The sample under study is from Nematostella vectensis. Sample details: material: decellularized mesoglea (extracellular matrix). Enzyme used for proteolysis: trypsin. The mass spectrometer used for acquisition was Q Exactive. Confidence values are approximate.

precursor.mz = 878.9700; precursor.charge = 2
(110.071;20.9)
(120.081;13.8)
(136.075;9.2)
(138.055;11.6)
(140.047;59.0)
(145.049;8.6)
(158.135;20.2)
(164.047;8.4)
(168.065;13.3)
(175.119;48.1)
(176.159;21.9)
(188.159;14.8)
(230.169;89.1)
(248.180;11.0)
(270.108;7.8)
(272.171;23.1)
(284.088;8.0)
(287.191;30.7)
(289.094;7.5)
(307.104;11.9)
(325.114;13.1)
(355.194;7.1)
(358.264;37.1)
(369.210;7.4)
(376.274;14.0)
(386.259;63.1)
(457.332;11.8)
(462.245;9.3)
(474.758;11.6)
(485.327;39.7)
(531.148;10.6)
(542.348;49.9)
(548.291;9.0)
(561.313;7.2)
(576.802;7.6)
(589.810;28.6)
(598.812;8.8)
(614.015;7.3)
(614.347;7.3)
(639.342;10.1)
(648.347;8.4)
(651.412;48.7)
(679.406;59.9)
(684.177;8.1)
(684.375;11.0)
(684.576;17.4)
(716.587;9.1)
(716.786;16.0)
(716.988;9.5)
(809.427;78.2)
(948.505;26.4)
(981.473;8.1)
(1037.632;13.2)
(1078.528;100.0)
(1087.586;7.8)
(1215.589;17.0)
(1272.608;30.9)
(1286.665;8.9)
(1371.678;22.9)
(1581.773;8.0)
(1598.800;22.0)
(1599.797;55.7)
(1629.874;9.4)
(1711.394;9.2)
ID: [TMT6plex]-GVVGHPGDFTVWTR
P(correct): 0.99
Other contenders: -
PTMs: a TMT 6/10/11-plex tag on the N-terminus
Calculated monoisotopic mass: 1755.9259 Da
Matched intensity: 64%
Backbone bonds with an ion: 11 of 13
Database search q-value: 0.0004
From protein: Calponin-homology (CH) domain-containing protein (NEMVEDRAFT_v1g239614, A7RNL3)
Protein positions: 3000-3013
Protein's organism: Nematostella vectensis
Neutral mass: 1755.925 Da
Residues whose order the peaks leave open: G7-D8, W12-T13
Identified fragments:
110.071,imm H
120.081,imm F
175.119,y1
230.169,cleaved tag
270.108,internal PGD
287.191,b1
358.264,a2
386.259,b2
457.332,a3
462.245,y3
474.758,b8++
485.327,b3
542.348,b4
548.291,b9++
561.313,y4
589.810,b10-H2O++
598.812,b10++
639.342,b11-H2O++
648.347,b11++
651.412,a5
679.406,b5
809.427,y6
948.505,b8
981.473,y8
1078.528,y9
1215.589,y10
1272.608,y11
1371.678,y12